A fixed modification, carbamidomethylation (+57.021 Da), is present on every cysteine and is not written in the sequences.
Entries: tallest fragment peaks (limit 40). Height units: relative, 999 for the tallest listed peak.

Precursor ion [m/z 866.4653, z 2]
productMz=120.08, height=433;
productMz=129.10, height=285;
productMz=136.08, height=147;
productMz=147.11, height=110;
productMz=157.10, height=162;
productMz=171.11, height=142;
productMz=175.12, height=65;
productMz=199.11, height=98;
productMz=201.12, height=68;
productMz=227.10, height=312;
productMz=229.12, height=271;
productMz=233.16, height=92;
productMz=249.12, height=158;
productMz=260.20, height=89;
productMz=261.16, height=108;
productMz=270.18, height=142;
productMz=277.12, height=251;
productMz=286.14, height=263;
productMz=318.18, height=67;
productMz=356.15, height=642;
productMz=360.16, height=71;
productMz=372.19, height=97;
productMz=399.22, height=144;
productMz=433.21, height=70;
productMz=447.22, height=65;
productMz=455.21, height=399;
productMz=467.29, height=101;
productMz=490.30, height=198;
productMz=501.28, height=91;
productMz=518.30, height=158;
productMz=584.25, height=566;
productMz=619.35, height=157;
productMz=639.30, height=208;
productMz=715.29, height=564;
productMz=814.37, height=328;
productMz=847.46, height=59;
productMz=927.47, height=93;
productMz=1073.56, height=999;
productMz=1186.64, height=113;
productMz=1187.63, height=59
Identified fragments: F immonium 120.08, y1-H2O 129.10, y1 147.11, b2 171.11, y2 260.20, b3 270.18, internal-GVE 286.14, internal-PEE 356.15, internal-VEM 360.16, b4 399.22, internal-GVEF 433.21, internal-PEEV 455.21, y4 490.30, internal-PEEVE 584.25, y5 619.35, internal-PEEVEM 715.29, y7 847.46, y9 1073.56, y10 1186.64
ID: LGVEFLPEEVEMVLK
Confidence in the match: 99%
Other contenders: none found
Elemental formula: C80H130N16O24S | Theoretical neutral mass: 1730.9165 Da | Intensity explained: 64% | Cleavages seen: 10 of 14

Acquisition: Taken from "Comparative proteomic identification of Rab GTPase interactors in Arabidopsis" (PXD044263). The sample under study is from Arabidopsis thaliana. Sample conditions: strain: Col-0; material: roots; treatment: naphthyl acetic acid; dose: 5 µM; time: 3 days after treatment (17 days growth); medium: 0.3x Murashige and Skoog, 1% sucrose, liquid; extract: anti-GFP co-immunoprecipitation of crosslinked microsomes. Digestion of the proteins employed trypsin. Acquisition was done on Q Exactive.